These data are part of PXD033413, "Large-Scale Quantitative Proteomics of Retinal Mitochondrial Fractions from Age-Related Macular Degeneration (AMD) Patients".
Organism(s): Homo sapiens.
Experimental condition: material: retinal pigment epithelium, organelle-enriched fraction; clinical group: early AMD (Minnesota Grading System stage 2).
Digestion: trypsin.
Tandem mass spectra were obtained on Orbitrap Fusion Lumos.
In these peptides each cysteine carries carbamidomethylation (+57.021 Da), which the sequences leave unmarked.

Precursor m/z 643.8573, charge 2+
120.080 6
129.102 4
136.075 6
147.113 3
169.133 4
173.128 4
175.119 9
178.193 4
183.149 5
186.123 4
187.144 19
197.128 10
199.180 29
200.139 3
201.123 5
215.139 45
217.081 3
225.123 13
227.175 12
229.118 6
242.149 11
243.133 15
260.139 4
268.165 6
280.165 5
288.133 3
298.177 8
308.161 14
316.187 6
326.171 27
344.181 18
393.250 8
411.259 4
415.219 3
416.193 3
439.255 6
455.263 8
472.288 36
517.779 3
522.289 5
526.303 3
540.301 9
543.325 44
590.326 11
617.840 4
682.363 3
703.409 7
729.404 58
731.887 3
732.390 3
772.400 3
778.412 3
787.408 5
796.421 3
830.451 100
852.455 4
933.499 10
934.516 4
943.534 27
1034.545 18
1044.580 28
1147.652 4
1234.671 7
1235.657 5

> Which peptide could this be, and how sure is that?
ELTITWAPLSR (prob. 99%)

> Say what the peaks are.
y_1 = 175.12; y_4 = 472.29; y_5 = 543.33; y_6 = 729.40; y_7 = 830.45; y_8 = 943.53; y_9 = 1044.58; b_2 = 243.13; b_3 = 344.18; y_4-NH3 = 455.26; y_5-NH3 = 526.30; b_2-H2O = 225.12; b_3-H2O = 326.17; b_4-H2O = 439.26; b_5-H2O = 540.30; a_2 = 215.14; a_3 = 316.19; internal-LS-CO = 173.13; internal-LS = 201.12; internal-TW-CO = 260.14; internal-PLS-H2O = 280.17; internal-TW = 288.13; internal-PLS = 298.18

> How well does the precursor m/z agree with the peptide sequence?
From the calculated m/z, 643.8588, an error of -2.3 ppm follows.

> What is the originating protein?
Contactin-1 (CNTN1, Q12860), residues 722 to 732.

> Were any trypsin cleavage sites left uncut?
Missed sites: 0.